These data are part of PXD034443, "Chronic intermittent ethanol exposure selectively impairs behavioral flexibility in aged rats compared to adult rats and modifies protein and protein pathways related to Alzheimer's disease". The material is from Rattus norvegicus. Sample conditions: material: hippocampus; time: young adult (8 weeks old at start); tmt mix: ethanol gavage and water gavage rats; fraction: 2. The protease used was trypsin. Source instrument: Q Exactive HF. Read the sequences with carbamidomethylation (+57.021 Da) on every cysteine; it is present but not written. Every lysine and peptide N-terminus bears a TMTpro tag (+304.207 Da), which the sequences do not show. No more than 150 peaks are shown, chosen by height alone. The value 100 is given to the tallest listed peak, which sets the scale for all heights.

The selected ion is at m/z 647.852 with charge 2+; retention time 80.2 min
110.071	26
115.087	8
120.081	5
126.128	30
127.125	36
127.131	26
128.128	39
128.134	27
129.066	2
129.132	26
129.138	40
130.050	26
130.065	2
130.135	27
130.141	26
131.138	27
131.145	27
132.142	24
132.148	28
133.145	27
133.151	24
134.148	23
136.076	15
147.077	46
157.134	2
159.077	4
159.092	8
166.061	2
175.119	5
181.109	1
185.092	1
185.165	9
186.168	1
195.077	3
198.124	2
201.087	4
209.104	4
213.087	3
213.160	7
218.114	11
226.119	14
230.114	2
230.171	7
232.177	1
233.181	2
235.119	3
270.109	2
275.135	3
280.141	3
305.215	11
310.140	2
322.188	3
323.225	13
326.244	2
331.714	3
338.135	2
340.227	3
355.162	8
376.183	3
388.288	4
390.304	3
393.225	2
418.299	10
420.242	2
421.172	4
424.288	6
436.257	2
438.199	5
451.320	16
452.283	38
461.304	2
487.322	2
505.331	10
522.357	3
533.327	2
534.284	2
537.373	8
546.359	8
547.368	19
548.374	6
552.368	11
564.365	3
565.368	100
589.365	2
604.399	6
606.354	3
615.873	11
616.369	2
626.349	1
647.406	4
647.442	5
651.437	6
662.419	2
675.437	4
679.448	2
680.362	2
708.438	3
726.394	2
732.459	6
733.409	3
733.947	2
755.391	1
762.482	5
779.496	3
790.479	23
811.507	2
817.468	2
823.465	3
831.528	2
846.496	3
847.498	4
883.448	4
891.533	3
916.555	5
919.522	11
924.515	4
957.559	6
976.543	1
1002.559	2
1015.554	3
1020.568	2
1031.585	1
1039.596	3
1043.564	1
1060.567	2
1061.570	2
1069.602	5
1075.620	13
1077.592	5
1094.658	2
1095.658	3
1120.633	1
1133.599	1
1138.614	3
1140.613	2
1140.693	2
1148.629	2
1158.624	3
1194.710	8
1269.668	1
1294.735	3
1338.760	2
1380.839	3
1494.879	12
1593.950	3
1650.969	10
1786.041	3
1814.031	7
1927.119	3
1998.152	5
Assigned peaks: [(147.077, "y1 +Q"), (218.114, "y2 +A"), (275.135, "y3 +G"), (376.183, "y4 +T"), (452.283, "b1 +F"), (565.368, "b2 +L"), (662.419, "b3 +P"), (790.479, "b4 +Q"), (919.522, "b5 +E"), (1020.568, "b6 +T"), (1077.592, "b7 +G"), (1148.629, "b8 +A"), (129.066, "y1-H2O"), (201.087, "y2-NH3"), (1002.559, "b6-H2O"), (1060.567, "b7-NH3"), (424.288, "a1"), (537.373, "a2"), (762.482, "a4"), (891.533, "a5"), (1120.633, "a8"), (230.114, "internal TGA"), (355.162, "internal PQE"), (120.081, "immonium F"), (305.215, "tag ion"), (126.128, "reporter"), (127.125, "reporter"), (127.131, "reporter"), (128.128, "reporter"), (128.134, "reporter"), (129.132, "reporter"), (129.138, "reporter"), (130.135, "reporter"), (130.141, "reporter"), (131.138, "reporter"), (131.145, "reporter"), (132.142, "reporter"), (132.148, "reporter"), (133.145, "reporter"), (133.151, "reporter"), (134.148, "reporter"), (1061.570, "b7-NH3 iso1")]
Hits:
#1 FLPQETGAQ (0.99)
Mods: only the fixed ones | Share of listed intensity explained: 60% | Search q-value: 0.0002 | Taxon: Rattus norvegicus | Order not shown by the fragments: none